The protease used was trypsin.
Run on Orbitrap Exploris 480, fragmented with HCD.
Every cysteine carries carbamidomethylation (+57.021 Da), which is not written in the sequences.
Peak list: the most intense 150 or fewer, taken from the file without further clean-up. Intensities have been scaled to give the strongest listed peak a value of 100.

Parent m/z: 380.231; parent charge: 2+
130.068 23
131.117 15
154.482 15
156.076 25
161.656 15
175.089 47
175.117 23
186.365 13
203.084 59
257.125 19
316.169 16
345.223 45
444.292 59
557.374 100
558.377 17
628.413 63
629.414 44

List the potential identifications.
MALVGLR
Match confidence: secure
Runners-up: -

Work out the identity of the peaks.
a2: 175.089
y1: 175.117
b2: 203.084
b3: 316.169
y3: 345.223
y4: 444.292
y5: 557.374
y5 isotope: 558.377
y6: 628.413
y6 isotope: 629.414

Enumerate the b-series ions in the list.
b2 and b3.

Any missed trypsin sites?
No site was missed.

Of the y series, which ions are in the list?
y1, y3, y4, y5 and y6.

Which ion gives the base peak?
That peak, m/z 557.374, is y5: the last 5 residues (LVGLR), charge 1+.